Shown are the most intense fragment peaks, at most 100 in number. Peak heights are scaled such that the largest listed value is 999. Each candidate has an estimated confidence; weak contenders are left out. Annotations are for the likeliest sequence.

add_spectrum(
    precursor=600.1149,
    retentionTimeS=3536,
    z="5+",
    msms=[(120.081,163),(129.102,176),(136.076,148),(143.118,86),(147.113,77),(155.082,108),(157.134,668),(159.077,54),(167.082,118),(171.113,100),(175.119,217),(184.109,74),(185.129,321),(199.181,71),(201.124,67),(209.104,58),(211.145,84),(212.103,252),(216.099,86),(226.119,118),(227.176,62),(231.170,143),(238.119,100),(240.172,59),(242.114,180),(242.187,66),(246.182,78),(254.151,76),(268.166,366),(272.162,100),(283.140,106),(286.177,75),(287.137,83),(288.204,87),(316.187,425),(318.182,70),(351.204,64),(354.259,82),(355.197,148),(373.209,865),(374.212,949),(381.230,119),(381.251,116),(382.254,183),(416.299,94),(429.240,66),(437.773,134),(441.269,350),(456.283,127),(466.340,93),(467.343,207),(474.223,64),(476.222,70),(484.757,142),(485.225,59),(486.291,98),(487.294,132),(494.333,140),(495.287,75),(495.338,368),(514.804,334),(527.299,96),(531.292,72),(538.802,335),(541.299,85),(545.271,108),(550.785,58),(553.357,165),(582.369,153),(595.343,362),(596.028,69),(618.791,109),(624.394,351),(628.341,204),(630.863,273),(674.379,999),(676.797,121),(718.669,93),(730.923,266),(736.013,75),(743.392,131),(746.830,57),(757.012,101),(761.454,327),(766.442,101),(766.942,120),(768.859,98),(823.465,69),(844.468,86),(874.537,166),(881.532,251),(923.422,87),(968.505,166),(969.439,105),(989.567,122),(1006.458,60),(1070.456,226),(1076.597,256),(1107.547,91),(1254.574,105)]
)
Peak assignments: a2 157.13, y1 175.12, b2 185.13, int(ALS-H2O) 254.15, b3-H2O 268.17, int(ALS) 272.16, int(PNA) 283.14, b3 286.18, int(TNA) 287.14, y2 288.20, y6(2+) 381.23, y3 416.30, y7(2+) 437.77, y8(2+) 495.29, y9(2+) 538.80, b11-H2O(2+) 545.27, y4 553.36, y10(2+) 595.34, b12-H2O(2+) 618.79, y5 624.39, y11(2+) 630.86, y12(2+) 674.38, y13(2+) 730.92, y6 761.45, y14(2+) 766.44, y14(2+)+i 766.94, b15(2+) 768.86, y15(2+) 823.47, y7 874.54, y8 989.57, y9 1076.60, b11 1107.55, b12 1254.57
Plausible peptides:
1. ALTNAVAHVDDM[Oxidation]PNALSALSDLHAHKLR (prob. 99%)
Calculated mass: 2995.5298 Da
Protein match: Hemoglobin subunit alpha (HBA1, P69905)
Protein's organism: Homo sapiens
Observed mass: 2995.538 Da

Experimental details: Organism of origin: Homo sapiens. Conditions of this sample: clinical group: histologically normal; time: fetal; material: gut; extract: basic reversed-phase peptide fractionation; method: basic reversed-phase fractionation, LTQ Orbitrap Elite; fraction: 01. Peptide fragmentation: HCD.